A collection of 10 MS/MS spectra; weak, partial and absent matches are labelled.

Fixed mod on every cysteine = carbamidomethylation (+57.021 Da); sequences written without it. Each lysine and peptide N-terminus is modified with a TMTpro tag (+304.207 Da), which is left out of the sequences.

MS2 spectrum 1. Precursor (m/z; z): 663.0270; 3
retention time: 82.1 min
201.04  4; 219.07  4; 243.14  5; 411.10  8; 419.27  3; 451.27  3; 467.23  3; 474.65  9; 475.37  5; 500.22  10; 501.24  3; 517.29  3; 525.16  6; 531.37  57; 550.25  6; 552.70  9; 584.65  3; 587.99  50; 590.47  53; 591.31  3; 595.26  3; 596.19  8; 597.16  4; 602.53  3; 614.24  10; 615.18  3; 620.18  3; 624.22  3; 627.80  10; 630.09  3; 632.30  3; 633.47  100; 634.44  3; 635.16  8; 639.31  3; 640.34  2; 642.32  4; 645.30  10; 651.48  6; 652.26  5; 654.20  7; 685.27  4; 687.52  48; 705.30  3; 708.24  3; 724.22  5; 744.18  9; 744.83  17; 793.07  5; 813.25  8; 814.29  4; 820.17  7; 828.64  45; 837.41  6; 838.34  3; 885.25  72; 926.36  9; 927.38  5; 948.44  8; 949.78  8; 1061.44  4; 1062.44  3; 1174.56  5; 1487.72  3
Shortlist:
1) GTLEDQIIQANPALEA - probable
Chemical formula: C80[13C]7H144N20[15N]2O30
Error: -0.1 ppm
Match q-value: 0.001
Measured neutral mass: 1986.059 Da
Peaks accounted for: 201.04 -> y2-18, 219.07 -> y2, 411.10 -> b5(2+), 474.65 -> b6(2+), 500.22 -> y5, 501.24 -> y5 13C, 531.37 -> b7(2+), 587.99 -> b8(2+), 596.19 -> y6-18, 614.24 -> y6, 615.18 -> y6 13C, 685.27 -> y7, 687.52 -> b10(2+), 705.30 -> b4, 744.83 -> b11(2+), 793.07 -> b12(2+), 813.25 -> y8, 814.29 -> y8 13C, 828.64 -> b13(2+), 885.25 -> b14(2+), 926.36 -> y9, 927.38 -> y9 13C, 948.44 -> b6, 949.78 -> b15(2+), 1061.44 -> b7, 1062.44 -> b7 13C, 1174.56 -> b8, 1487.72 -> b11

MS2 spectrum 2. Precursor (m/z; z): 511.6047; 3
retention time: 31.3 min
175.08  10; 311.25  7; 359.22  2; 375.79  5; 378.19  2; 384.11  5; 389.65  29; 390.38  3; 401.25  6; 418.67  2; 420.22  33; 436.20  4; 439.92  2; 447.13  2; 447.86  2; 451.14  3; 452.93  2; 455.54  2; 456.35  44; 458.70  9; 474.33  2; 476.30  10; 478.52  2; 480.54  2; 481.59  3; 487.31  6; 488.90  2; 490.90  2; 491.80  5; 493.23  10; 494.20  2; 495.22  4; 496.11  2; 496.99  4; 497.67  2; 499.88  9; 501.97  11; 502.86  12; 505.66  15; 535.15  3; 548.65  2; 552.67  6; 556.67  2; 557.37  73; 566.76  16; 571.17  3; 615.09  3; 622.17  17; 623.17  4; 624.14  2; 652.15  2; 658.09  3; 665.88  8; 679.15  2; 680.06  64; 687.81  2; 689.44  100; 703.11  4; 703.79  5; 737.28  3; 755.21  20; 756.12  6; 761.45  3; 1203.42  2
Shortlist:
1) DSN[Deamidated]RPSGIPER - confident
Chemical formula: C57[13C]7H106N18[15N]2O23
Error: +0.5 ppm
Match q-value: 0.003
Measured neutral mass: 1531.792 Da
Peaks accounted for: 175.08 -> y1, 384.11 -> y3-17, 389.65 -> b4(2+), 401.25 -> y3, 420.22 -> b1, 456.35 -> y8(2+), 505.66 -> precursor-18(3+), 557.37 -> y10(2+), 566.76 -> b8(2+), 571.17 -> y5, 622.17 -> b3, 623.17 -> b3 13C, 680.06 -> b10(2+), 755.21 -> y7, 756.12 -> y7 13C

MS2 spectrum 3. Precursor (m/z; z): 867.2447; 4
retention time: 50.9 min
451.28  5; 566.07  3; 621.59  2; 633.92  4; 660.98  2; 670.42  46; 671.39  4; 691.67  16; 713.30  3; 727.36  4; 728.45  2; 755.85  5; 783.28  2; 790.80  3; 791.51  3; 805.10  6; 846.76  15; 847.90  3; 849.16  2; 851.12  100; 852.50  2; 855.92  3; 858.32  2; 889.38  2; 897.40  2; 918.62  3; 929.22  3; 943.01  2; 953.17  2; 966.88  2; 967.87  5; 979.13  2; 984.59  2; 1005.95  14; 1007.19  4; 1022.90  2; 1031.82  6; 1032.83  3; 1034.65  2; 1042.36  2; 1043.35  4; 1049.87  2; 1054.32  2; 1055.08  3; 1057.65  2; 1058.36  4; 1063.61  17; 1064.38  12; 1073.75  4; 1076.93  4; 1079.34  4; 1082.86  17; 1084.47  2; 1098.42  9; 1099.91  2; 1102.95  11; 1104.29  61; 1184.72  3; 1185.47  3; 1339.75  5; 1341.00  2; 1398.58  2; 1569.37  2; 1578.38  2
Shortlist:
1) TVTVKEDQVM[Oxidation]QQNPPKFDK with an M+1 precursor - probable
Chemical formula: C129[13C]28H258N30[15N]8O45S
Measured neutral mass: 3464.950 Da (M+1 peak)
Peaks accounted for: 451.28 -> y1, 633.92 -> b6(2+), 670.42 -> y6(2+), 691.67 -> b7(2+), 713.30 -> y3, 791.51 -> y8(2+), 805.10 -> b9(2+), 846.76 -> y9-18(2+), 929.22 -> y10(2+), 1005.95 -> b18(3+), 1063.61 -> b13(2+), 1102.95 -> b14-18(2+), 1339.75 -> y6

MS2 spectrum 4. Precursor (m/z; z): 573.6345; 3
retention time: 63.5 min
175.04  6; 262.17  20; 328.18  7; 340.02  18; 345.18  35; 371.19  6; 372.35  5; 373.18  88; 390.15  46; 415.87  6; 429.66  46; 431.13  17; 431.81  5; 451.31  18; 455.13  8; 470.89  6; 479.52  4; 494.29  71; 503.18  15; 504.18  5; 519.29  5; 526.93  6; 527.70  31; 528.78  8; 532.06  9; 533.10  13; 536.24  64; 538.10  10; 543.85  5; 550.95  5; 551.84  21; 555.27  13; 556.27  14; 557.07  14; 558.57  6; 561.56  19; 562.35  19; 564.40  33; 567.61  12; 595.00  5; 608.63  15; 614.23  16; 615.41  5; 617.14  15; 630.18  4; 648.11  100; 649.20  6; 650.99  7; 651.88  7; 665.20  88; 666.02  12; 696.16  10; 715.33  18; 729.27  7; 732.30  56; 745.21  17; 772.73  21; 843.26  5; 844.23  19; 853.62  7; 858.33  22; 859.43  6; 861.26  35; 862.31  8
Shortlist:
1) DLDPLEDNIQSR - confident
Chemical formula: C66[13C]7H120N18[15N]2O27
Error: +0.5 ppm
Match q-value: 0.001
Measured neutral mass: 1717.882 Da
Peaks accounted for: 175.04 -> y1, 262.17 -> y2, 390.15 -> y3, 431.13 -> y7(2+), 494.29 -> b6(2+), 503.18 -> y4, 504.18 -> y4 13C, 533.10 -> b2, 536.24 -> y9(2+), 551.84 -> b7(2+), 567.61 -> precursor-18(3+), 608.63 -> b8(2+), 617.14 -> y5, 630.18 -> b3-18, 648.11 -> b3, 649.20 -> b3 13C, 665.20 -> b9(2+), 729.27 -> b10(2+), 732.30 -> y6, 745.21 -> b4, 772.73 -> b11(2+), 843.26 -> y7-18, 858.33 -> b5, 859.43 -> b5 13C, 861.26 -> y7, 862.31 -> y7 13C

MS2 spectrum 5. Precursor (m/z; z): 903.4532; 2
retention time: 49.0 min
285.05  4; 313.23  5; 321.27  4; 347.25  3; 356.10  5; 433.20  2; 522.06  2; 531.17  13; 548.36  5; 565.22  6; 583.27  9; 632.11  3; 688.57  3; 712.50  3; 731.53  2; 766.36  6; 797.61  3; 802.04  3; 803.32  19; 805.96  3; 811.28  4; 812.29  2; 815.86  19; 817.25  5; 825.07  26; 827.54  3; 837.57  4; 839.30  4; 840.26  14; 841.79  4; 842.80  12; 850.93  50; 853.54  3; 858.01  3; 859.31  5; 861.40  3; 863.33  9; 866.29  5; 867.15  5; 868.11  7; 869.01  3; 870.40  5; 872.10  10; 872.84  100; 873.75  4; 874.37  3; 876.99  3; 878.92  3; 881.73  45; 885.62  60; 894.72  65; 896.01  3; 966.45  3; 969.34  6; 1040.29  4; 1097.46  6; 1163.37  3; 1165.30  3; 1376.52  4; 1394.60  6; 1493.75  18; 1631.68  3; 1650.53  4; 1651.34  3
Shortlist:
1) QEYDEAGPSIVHR[Deamidated] - likely
Measured neutral mass: 1804.892 Da
Peaks accounted for: 313.23 -> y2, 433.20 -> b1, 766.36 -> y7, 815.86 -> b12(2+), 840.26 -> b4, 894.72 -> precursor-18(2+), 966.45 -> y9, 969.34 -> b5, 1040.29 -> b6, 1097.46 -> b7, 1376.52 -> b10-18, 1394.60 -> b10, 1493.75 -> b11

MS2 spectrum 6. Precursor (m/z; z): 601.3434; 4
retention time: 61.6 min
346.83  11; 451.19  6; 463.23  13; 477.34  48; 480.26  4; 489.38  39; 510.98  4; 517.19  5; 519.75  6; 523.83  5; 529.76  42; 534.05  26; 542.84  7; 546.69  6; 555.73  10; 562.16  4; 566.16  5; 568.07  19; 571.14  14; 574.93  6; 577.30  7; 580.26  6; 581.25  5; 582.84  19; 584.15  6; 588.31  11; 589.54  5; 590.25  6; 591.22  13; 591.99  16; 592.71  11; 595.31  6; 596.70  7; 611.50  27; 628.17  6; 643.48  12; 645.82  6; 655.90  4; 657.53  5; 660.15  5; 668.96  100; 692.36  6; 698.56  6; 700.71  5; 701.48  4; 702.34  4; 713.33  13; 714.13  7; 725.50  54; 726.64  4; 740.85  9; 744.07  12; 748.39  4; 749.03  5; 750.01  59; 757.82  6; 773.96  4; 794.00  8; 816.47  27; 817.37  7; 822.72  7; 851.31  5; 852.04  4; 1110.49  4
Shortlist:
1) VLAIDHLN[Deamidated]EDQLREK - confident
Chemical formula: C93[13C]14H178N24[15N]4O33
Error: -0.7 ppm
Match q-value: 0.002
Measured neutral mass: 2401.344 Da
Peaks accounted for: 451.19 -> y1, 477.34 -> b6(2+), 489.38 -> a2, 529.76 -> y10(3+), 534.05 -> b7(2+), 568.07 -> y11(3+), 580.26 -> y2, 588.31 -> b3, 591.22 -> b8(2+), 611.50 -> y7(2+), 655.90 -> b9(2+), 668.96 -> y8(2+), 713.33 -> b10(2+), 725.50 -> y9(2+), 794.00 -> y10(2+), 816.47 -> b5, 817.37 -> b5 13C

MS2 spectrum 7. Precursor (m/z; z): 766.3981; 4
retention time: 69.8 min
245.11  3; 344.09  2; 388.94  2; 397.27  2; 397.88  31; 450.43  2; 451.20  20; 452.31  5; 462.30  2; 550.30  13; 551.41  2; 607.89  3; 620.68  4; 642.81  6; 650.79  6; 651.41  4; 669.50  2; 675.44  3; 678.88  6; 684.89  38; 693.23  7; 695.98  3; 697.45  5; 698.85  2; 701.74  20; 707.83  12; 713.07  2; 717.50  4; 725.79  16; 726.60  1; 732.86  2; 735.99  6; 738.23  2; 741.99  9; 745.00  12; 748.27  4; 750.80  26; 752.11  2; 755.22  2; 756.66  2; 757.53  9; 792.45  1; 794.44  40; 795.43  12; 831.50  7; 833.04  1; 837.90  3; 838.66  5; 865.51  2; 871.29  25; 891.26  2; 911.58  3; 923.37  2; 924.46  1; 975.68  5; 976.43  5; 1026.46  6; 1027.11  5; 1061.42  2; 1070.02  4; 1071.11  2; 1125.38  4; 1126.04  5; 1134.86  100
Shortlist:
1) EKDTMATFECETSEPFVK with an M+1 precursor - confident
Chemical formula: C116[13C]21H216N24[15N]6O43S2
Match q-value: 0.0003
Measured neutral mass: 3061.563 Da (M+1 peak)
Peaks accounted for: 397.88 -> y4(2+), 451.20 -> y1, 452.31 -> y1 13C, 462.30 -> y5(2+), 550.30 -> y2, 551.41 -> y2 13C, 642.81 -> b6(2+), 697.45 -> y3, 794.44 -> y4, 795.43 -> y4 13C, 831.50 -> b9(2+), 911.58 -> b10(2+), 1026.46 -> b12(2+), 1070.02 -> b13(2+), 1134.86 -> b14(2+)

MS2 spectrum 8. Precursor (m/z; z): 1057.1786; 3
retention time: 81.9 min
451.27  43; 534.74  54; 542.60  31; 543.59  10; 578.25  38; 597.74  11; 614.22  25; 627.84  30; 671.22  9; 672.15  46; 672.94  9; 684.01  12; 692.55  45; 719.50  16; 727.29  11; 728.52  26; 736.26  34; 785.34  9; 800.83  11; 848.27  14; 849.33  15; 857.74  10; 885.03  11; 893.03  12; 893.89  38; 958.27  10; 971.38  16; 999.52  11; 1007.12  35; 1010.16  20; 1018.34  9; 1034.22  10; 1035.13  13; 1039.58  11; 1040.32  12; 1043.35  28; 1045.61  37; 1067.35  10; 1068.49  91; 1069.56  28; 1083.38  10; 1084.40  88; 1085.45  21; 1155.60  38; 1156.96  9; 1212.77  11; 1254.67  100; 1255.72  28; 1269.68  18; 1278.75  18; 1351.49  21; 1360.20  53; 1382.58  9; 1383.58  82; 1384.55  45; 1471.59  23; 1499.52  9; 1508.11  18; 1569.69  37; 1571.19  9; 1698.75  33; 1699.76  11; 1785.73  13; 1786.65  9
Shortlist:
1) GFYPSDISVEWESNGQ[Deamidated]PENNYK - possible
2) GFYPSDISVEWESN[Deamidated]GQPENNYK - unlikely
3) GFYPSDISVEWESNGQPEN[Deamidated]NYK - unlikely
Measured neutral mass: 3168.514 Da
Peaks accounted for for the leading candidate: 451.27 -> y1, 534.74 -> y6(2+), 614.22 -> y2, 627.84 -> y8(2+), 672.15 -> b3, 728.52 -> y3 or y10(2+), 857.74 -> b12(2+), 958.27 -> b14(2+), 971.38 -> y5 or b6, 1043.35 -> y15(2+), 1068.49 -> y6, 1069.56 -> y6 13C, 1084.40 -> b7, 1085.45 -> b7 13C, 1155.60 -> b18-18(2+), 1212.77 -> b19-18(2+), 1254.67 -> y8, 1255.72 -> y8 13C, 1269.68 -> b20-18(2+), 1278.75 -> b20(2+), 1360.20 -> b21(2+)

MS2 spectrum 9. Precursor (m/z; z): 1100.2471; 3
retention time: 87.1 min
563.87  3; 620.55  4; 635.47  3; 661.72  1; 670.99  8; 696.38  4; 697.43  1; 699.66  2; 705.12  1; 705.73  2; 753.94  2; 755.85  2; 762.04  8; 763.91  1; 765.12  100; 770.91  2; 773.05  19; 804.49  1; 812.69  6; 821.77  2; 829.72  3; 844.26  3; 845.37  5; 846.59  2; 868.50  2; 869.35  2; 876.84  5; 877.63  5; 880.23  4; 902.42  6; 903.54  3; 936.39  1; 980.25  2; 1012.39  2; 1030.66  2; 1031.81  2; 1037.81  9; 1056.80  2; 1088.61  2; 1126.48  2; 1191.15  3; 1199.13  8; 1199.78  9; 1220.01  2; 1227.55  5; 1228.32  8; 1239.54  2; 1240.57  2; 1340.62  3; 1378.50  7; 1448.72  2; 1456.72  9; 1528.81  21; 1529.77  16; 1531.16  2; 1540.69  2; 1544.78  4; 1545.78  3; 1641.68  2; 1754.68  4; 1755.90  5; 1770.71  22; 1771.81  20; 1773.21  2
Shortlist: no peptide assigned
Measured neutral mass: 3297.719 Da

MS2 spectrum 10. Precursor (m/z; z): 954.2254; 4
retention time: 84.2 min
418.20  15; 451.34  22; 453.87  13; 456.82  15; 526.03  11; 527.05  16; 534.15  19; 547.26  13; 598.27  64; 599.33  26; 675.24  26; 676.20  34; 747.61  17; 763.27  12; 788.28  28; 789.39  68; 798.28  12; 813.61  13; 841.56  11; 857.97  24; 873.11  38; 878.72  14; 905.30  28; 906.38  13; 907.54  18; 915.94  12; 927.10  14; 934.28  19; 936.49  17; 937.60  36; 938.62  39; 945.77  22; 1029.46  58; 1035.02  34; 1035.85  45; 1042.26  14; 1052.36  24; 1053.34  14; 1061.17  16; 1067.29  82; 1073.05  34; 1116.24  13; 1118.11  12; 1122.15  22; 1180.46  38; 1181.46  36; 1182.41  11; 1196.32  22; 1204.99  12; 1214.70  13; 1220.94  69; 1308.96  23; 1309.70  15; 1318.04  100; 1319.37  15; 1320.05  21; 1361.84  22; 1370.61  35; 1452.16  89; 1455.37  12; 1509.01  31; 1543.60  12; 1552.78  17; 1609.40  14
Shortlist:
1) CPETLFQPSFIGMESAGIHETTYNSIM[Oxidation]K with an M+1 precursor - possible
2) CPETLFQ[Deamidated]PSFIGMESAGIHETTYNSIM[Oxidation]K - unlikely
Measured neutral mass: 3812.872 Da (M+1 peak)
Peaks accounted for for the leading candidate: 451.34 -> y1, 456.82 -> y5(2+), 534.15 -> a2, 598.27 -> y2, 599.33 -> y2 13C, 798.28 -> y4, 905.30 -> b5, 906.38 -> b5 13C, 936.49 -> y14(2+), 1052.36 -> b6, 1053.34 -> b6 13C, 1180.46 -> b7, 1319.37 -> b21(2+), 1543.60 -> y10, 1552.78 -> y25-18(2+)

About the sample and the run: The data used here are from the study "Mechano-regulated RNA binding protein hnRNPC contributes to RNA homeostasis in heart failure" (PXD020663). The sample was obtained from Homo sapiens. The study asks how extracellular matrix remodelling in heart failure changes the RNA-binding protein hnRNPC, its localisation to the sarcomeric Z-disk, and alternative splicing. The proteomics part uses hnRNPC immunoprecipitation and TMT-labelled quantitative proteomics. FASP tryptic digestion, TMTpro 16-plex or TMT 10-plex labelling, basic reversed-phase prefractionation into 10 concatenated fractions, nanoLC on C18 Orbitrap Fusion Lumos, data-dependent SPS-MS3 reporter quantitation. The enzyme used for digestion was trypsin. Instrument: Orbitrap Fusion Lumos, CID. Fragment masses are of low resolution, good to about 0.5 m/z.